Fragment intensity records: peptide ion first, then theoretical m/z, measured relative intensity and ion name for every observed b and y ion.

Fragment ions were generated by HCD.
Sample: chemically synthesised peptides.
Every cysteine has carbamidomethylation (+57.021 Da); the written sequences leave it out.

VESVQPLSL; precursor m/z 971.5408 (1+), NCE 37
132.102 45 (y1+)
219.134 439 (y2+)
229.118 999 (b2+)
316.150 787 (b3+)
332.218 121 (y3+)
415.219 61 (b4+)
429.271 333 (y4+)
543.277 30 (b5+)
557.329 15 (y5+)

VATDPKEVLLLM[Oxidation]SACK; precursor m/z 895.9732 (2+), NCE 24
147.113 40 (y1+)
171.113 90 (b2+)
272.160 30 (b3+)
307.143 130 (y2+)
378.181 40 (y3+)
387.187 170 (b4+)
465.213 90 (y4+)
484.240 20 (b5+)
612.248 80 (y5+)
612.335 30 (b6+)
654.357 20 (y11++)
663.871 20 (b12++)
702.883 999 (y12++)
725.332 120 (y6+)
741.378 70 (b7+)
760.397 30 (y13++)
810.920 100 (y14++)
822.920 30 (b15++)
838.416 120 (y7+)
840.446 70 (b8+)
846.439 50 (y15++)
951.500 100 (y8+)
953.530 70 (b9+)
1050.569 70 (y9+)
1066.614 90 (b10+)
1179.611 90 (y10+)
1326.734 30 (b12+)
1404.759 180 (y12+)
1413.766 20 (b13+)

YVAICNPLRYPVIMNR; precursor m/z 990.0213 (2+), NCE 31
175.119 969 (y1+)
263.139 726 (b2+)
289.162 212 (y2+)
334.176 999 (b3+)
420.202 182 (y3+)
447.260 151 (b4+)
533.286 151 (y4+)
607.291 121 (b5+)
629.858 484 (y10++)
686.880 303 (y11++)
721.334 121 (b6+)
729.408 636 (y6+)
766.895 182 (y12++)
823.437 151 (y13++)
858.955 303 (y14++)
892.471 605 (y7+)
1087.572 484 (b9+)
1250.635 333 (b10+)
1446.756 303 (b12+)
1559.840 394 (b13+)
1690.881 212 (b14+)
1804.924 484 (b15+)